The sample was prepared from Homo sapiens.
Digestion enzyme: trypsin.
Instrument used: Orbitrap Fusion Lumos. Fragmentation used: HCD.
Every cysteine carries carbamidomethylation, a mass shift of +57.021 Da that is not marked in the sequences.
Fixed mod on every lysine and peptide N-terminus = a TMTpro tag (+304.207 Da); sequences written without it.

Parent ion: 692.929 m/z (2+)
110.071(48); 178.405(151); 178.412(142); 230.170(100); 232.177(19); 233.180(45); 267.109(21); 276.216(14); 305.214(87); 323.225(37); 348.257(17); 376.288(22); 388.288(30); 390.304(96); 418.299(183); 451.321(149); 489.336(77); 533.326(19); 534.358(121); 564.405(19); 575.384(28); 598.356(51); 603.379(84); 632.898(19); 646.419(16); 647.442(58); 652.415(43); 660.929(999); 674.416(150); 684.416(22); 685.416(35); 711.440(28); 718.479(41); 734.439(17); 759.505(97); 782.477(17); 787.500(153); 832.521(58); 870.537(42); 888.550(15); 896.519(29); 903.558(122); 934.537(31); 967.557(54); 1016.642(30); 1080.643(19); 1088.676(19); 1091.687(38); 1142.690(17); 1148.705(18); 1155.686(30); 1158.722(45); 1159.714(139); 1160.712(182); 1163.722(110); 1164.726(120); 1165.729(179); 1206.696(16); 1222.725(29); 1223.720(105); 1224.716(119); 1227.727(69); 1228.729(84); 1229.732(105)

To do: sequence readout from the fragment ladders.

The neutral mass calculated from the precursor m/z 692.929 and charge 2+ is 1383.843 Da.

y series (read from the C-terminus; start 19.018, water plus a proton):
y1 451.321: +432.303 = K(+304.21)
y2 598.356: +147.035 = M(+15.99)
y3 711.440: +113.084 = L/I
y4 782.477: +71.037 = A
y5 896.519: +114.042 = N
y6 967.557: +71.038 = A
MH+ - last y ion: 417.29 = L/I with the terminal +304.21

Beginning at a proton (1.007), read the b ions from the N-terminus:
b1 418.299: +417.292 = L/I with the terminal +304.21
b2 489.336: +71.037 = A
b3 603.379: +114.043 = N
b4 674.416: +71.037 = A
b5 787.500: +113.084 = L/I
b6 934.537: +147.037 = M(+15.99)
MH+ less water exceeds the last b ion by 432.30, corresponding to K(+304.21)

matched_peptide = IANAIM[Oxidation]K; calculated_mass = 1383.841 Da. The ladders do not distinguish L from I.

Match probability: 99%
Assignments: 305.214 (tag ion) | 390.304 (a1+) | 418.299 (b1+) | 451.321 (y1+) | 489.336 (b2+) | 534.358 (y2-CH4SO+) | 575.384 (a3+) | 598.356 (y2+) | 603.379 (b3+) | 646.419 (a4+) | 647.442 (y3-CH4SO+) | 660.929 (parent-CH4SO++) | 674.416 (b4+) | 684.416 (parent-NH3++) | 711.440 (y3+) | 718.479 (y4-CH4SO+) | 759.505 (a5+) | 782.477 (y4+) | 787.500 (b5+) | 832.521 (y5-CH4SO+) | 870.537 (b6-CH4SO+) | 896.519 (y5+) | 903.558 (y6-CH4SO+) | 934.537 (b6+) | 967.557 (y6+)